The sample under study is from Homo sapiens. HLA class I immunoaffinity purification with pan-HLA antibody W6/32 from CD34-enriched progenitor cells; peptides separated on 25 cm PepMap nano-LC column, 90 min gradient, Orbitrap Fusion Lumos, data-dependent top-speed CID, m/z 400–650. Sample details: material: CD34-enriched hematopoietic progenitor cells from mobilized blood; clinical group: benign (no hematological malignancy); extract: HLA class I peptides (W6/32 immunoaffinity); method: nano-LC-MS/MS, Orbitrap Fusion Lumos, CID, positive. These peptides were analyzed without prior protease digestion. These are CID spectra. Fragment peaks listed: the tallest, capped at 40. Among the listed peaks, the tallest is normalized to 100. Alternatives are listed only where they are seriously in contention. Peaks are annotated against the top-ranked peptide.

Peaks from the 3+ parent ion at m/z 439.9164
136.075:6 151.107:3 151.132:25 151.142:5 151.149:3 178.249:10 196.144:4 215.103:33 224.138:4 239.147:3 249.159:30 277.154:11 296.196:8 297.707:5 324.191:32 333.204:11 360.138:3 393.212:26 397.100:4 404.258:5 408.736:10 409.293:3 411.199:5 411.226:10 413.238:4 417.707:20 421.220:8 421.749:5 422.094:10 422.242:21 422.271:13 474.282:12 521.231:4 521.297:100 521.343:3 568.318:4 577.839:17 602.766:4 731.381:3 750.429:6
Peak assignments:
imm(Y) 136.08
a2 249.16
b2 277.15
y3 474.28
y7^2+ 521.30
b4 568.32
y8^2+ 577.84
b5 731.38
y5 750.43
Best candidate: YLYKYLWRL
P(correct): 99%
Error: -0.6 ppm
Explained intensity: 38%
Cleavages seen: 5 of 8
Organism: Homo sapiens